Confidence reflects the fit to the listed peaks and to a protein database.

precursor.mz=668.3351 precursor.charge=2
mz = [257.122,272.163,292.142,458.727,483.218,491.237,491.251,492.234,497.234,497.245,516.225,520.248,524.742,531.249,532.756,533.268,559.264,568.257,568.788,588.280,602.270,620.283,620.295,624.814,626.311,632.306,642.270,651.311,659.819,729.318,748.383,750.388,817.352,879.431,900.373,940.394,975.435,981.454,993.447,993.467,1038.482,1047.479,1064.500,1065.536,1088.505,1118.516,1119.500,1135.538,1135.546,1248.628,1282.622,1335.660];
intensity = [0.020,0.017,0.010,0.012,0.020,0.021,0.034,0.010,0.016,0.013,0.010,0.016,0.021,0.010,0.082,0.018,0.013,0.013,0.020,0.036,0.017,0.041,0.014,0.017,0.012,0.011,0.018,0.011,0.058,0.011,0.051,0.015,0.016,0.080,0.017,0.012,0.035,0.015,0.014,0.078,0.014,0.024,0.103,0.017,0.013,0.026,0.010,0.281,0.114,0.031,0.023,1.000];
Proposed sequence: SIAANMKENETK (confident)
Mods: none
Theoretical neutral mass: 1334.6500 Da
Mass error: +4.2 ppm
Share of listed intensity explained: 78%
From protein: Isocitrate dehydrogenase [NADP] (D1632_09180, A0A3M7LB53)
Position in protein: 685-696
Organism: Chryseobacterium nematophagum
Residues the ladder does not order: N9-E10, T11-K12
Fragment matches:
int AAN 257.122
b_3 272.163
y_4 491.251
y_8++ 497.234
y_9++ 532.756
y_10-H2O++ 559.264
b_6 588.280
y_5-H2O 602.270
y_5 620.283
y_11++ 624.814
precursor-NH3++ 659.819
y_6 748.383
y_7 879.431
y_8 993.467
y_9-NH3 1047.479
y_9 1064.500
b_10 1088.505
y_10-NH3 1118.516
y_10 1135.538
y_11 1248.628
precursor 1335.660

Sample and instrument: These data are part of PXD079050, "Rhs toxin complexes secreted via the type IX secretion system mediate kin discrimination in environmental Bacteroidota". Sample from Chryseobacterium nematophagum. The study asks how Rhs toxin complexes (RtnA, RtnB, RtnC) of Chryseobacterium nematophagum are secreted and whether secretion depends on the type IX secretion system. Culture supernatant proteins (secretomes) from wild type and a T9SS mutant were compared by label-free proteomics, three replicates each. Sample conditions: material: culture supernatant (secreted proteins); genotype: wild type; time: overnight culture; extract: TCA precipitation. The digesting enzyme was trypsin. Instrument of acquisition: timsTOF HT.